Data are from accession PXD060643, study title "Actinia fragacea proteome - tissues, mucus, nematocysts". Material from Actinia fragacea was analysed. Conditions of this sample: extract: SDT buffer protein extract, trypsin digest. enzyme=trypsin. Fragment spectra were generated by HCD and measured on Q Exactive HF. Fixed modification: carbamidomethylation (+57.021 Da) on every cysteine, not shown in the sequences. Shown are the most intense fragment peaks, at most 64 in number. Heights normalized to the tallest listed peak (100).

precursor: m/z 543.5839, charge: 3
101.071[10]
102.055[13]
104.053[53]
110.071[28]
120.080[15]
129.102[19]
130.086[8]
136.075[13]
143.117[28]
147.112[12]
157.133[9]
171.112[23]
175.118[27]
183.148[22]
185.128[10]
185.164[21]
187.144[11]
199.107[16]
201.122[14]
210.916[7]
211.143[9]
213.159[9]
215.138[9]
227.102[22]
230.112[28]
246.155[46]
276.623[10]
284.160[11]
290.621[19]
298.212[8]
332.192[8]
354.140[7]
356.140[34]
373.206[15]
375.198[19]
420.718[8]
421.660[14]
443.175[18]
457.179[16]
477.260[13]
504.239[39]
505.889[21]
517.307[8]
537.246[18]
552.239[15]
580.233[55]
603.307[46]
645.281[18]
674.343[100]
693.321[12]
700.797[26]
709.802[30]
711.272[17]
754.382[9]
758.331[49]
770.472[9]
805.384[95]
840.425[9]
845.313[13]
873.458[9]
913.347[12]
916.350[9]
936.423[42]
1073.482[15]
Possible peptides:
* LPETDHMMAVEEAR: very strong, 99%
PTMs: none
Calculated monoisotopic mass: 1627.7334 Da
Precursor error: -2.2 ppm
Share of listed intensity explained: 67%
Bond coverage: 12 of 13
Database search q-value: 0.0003
Neutral mass: 1627.730 Da
Stretches of unproven order: T4-D5
Annotated peaks:
101.071[10] = unassigned
102.055[13] = imm(E)
104.053[53] = imm(M)
110.071[28] = imm(H)
120.080[15] = unassigned
129.102[19] = unassigned
130.086[8] = unassigned
136.075[13] = unassigned
143.117[28] = AV-CO internal
147.112[12] = unassigned
157.133[9] = unassigned
171.112[23] = AV internal
175.118[27] = y1
183.148[22] = a2
185.128[10] = unassigned
185.164[21] = unassigned
187.144[11] = unassigned
199.107[16] = PE-CO internal
201.122[14] = unassigned
210.916[7] = unassigned
211.143[9] = b2
213.159[9] = unassigned
215.138[9] = unassigned
227.102[22] = PE internal
230.112[28] = unassigned
246.155[46] = y2
276.623[10] = unassigned
284.160[11] = unassigned
290.621[19] = unassigned
298.212[8] = unassigned
332.192[8] = unassigned
354.140[7] = TDH internal
356.140[34] = unassigned
373.206[15] = unassigned
375.198[19] = y3
420.718[8] = unassigned
421.660[14] = unassigned
443.175[18] = PETD internal
457.179[16] = unassigned
477.260[13] = unassigned
504.239[39] = y4
505.889[21] = y13^3
517.307[8] = unassigned
537.246[18] = y9^2
552.239[15] = unassigned
580.233[55] = PETDH internal
603.307[46] = y5
645.281[18] = y11^2
674.343[100] = y6
693.321[12] = b6
700.797[26] = y12-H2O^2
709.802[30] = y12^2
711.272[17] = PETDHM internal
754.382[9] = unassigned
758.331[49] = y13^2
770.472[9] = unassigned
805.384[95] = y7
840.425[9] = unassigned
845.313[13] = unassigned
873.458[9] = unassigned
913.347[12] = unassigned
916.350[9] = unassigned
936.423[42] = y8
1073.482[15] = y9